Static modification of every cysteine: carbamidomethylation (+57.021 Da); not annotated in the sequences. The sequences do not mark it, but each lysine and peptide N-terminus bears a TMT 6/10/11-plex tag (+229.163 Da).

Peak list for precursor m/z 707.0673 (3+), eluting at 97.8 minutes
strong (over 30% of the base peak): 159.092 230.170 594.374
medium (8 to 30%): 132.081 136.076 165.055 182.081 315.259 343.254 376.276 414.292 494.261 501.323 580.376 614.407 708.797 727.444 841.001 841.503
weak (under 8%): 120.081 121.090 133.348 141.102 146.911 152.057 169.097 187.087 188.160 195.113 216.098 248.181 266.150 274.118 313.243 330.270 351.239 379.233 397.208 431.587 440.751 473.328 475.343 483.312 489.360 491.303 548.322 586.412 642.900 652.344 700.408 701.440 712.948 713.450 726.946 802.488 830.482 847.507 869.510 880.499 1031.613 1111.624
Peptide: LASLSEKPPAIDWAY
Assignment confidence: very high, 99%
Other contenders: none found
Elemental formula: C94[13C]8H157N19[15N]2O27 | Intensity explained: 71% | From protein: ATP synthase peripheral stalk subunit d, mitochondrial (Atp5pd, Q9DCX2) | Protein's organism: Mus musculus | Peptide ends: one end was not made by the enzyme
Identified fragments: 182.081 (y1), 343.254 (b1), 414.292 (b2), 501.323 (b3), 614.407 (b4), 701.440 (b5), 830.482 (b6), 594.374 (b7++), 642.900 (b8++), 726.946 (b10++), 841.001 (b12++), 483.312 (b3-H2O), 315.259 (a1), 473.328 (a3), 586.412 (a4), 802.488 (a6), 141.102 (internal-PA-CO), 169.097 (internal-PA), 195.113 (internal-PP), 266.150 (internal-PPA), 379.233 (internal-PPAI), 397.208 (internal-PAID), 494.261 (internal-PPAID), 136.076 (imm(Y)), 159.092 (imm(W)), 230.170 (cleaved tag), 841.503 (b12++ isotope)

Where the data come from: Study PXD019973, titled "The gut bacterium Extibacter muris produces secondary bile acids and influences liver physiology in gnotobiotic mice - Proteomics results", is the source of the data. The analysed material came from Mus musculus. Recorded for this sample: material: liver. Digestion enzyme: trypsin. MS instrument: Q Exactive HF.